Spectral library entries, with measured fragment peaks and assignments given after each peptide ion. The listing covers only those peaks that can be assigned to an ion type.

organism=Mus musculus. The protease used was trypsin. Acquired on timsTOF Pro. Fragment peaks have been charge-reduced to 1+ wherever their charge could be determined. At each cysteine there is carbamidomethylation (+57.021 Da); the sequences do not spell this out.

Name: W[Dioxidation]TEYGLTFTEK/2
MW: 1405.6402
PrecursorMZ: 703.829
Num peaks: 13
292.1291 3 a2
431.1552 1 b3-H2O
449.1660 3 b3
524.2733 3 y4
612.2247 3 b4
625.3183 15 y5
738.4070 7 y6
764.3217 1 b6-H2O
795.4246 23 y7
958.4860 30 y8
1087.5270 18 y9
1188.5793 37 y10
1406.6490 100 parent
Posterior probability: 0.90

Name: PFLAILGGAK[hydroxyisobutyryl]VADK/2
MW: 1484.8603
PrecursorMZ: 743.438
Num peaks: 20
245.1320 1 b2
358.2119 4 b3
429.2496 16 b4
514.3401 2 a5
542.3350 11 b5
627.4261 1 a6
646.3773 2 y5
655.4169 13 b6
712.4363 2 b7
717.4154 1 y6
774.4367 7 y7
831.4575 32 y8
840.4965 2 b9
944.5423 23 y9
1054.6300 2 b10
1057.6288 9 y10
1128.6653 6 y11
1153.6917 1 b11
1241.7462 3 y12
1485.8715 100 parent
Posterior probability: 0.90

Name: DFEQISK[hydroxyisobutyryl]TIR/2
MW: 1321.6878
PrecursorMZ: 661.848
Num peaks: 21
235.1070 3 a2
263.0998 9 b2
288.2043 3 y2
389.2509 10 y3
392.1440 18 b3
502.1935 3 b4-H2O
503.1772 3 b4-NH3
520.2023 31 b4
521.7946 5 y8-H2O²⁺
603.3803 18 y4
605.2927 6 a5
633.2899 28 b5
672.4024 4 y5-H2O
690.4144 100 y5
803.4975 56 y6
913.5468 8 y7-H2O
916.4377 4 b7-H2O
931.5548 49 y7
1035.4967 2 b8
1043.5741 5 y8-NH3
1060.5995 41 y8
Posterior probability: 0.90